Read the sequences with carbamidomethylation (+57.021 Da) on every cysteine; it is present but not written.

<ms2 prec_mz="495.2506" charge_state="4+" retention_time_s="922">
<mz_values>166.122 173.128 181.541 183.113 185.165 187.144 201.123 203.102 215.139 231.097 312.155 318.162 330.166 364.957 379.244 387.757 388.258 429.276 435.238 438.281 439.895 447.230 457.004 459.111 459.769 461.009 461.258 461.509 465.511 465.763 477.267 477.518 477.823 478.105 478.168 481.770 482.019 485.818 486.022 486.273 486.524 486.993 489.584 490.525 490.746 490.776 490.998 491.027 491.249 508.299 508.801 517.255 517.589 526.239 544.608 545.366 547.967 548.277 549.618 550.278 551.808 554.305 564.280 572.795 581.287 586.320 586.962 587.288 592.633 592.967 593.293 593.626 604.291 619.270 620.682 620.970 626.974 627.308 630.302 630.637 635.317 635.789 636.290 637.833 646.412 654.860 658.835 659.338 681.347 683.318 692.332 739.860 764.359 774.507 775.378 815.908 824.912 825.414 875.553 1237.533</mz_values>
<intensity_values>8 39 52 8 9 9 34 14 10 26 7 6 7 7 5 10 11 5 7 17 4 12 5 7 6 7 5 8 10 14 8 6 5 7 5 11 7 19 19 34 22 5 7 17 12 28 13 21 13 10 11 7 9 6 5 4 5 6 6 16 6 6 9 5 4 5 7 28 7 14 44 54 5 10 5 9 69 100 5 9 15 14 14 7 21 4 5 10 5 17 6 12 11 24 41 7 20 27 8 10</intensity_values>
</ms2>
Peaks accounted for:
y3: 435.238
y4: 564.280
y5: 635.317
y5++: 318.162
y6: 764.359
y9++: 526.239
y11: 1237.533
y11++: 619.270
y12++: 683.318
y13++: 739.860
y14++: 775.378
y14+++: 517.255
y15++: 824.912
y15+++: 550.278
y16+++: 593.293
y17+++: 626.974
b2: 201.123
b3: 330.166
y15-H2O++: 815.908
b2-H2O: 183.113
b3-H2O: 312.155
a2: 173.128
prec-H2O++++: 490.746
prec-NH3++++: 490.998
prec-NH3++++ isotope: 491.249
y14+++ isotope: 517.589
y16+++ isotope: 593.626
y17+++ isotope: 627.308
y15++ isotope: 825.414
What it could be:
1) VTEVALKGEGTEEAECKK	0.99
Cleavages seen: 12 of 17
Protein's organism: Homo sapiens

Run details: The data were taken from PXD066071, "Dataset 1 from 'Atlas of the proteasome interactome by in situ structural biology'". Derived from Homo sapiens. Enzyme used for proteolysis: trypsin. The experiment used Orbitrap Eclipse as its mass spectrometer.